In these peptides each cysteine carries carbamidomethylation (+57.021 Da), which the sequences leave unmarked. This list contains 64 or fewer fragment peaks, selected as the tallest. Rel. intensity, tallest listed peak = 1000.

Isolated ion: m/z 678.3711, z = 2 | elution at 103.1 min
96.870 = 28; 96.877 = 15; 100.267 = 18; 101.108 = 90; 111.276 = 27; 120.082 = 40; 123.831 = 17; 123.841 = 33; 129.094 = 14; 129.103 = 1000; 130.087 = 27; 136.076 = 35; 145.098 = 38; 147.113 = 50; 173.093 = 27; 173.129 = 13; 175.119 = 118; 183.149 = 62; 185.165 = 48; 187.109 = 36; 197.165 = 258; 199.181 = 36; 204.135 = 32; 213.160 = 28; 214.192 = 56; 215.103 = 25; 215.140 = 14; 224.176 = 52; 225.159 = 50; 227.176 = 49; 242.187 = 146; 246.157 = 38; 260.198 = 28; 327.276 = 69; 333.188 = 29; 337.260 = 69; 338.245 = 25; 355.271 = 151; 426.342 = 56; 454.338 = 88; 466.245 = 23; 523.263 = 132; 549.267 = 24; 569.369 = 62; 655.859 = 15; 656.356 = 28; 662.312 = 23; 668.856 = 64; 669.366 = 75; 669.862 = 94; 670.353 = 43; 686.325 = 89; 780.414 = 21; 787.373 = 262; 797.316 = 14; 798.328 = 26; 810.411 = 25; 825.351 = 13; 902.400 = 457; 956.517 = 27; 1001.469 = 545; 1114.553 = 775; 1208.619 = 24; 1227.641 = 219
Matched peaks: 101.108 [a1], 136.076 [imm(Y)], 175.119 [y1], 185.165 [internal-IV-CO], 187.109 [internal-VD-CO], 199.181 [internal-II-CO], 213.160 [internal-IV], 214.192 [a2], 215.103 [internal-VD], 224.176 [b2-H2O], 225.159 [b2-NH3], 227.176 [internal-II], 242.187 [b2], 246.157 [y2], 327.276 [a3], 337.260 [b3-H2O], 338.245 [b3-NH3], 355.271 [b3], 426.342 [a4], 454.338 [b4], 466.245 [y4], 523.263 [y5], 549.267 [y10-NH3++], 569.369 [b5], 669.366 [precursor-H2O++], 669.862 [precursor-NH3++], 686.325 [y6], 787.373 [y7], 902.400 [y8], 1001.469 [y9], 1114.553 [y10], 1227.641 [y11]
Putative peptide: KIIVDTYGGYAR - 0.99
Mods: none
Calculated mass: 1354.7245 Da
Mass error: +2.3 ppm
Bonds covered: 10 of 11
Observed mass: 1354.728 Da
Order not fixed by the main ion series: G9-Y10

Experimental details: Sample conditions: organism: Synechococcus; treatment: cyanophage infection. Protease for the digest: trypsin. Note that the data were acquired on Q Exactive with HCD fragmentation.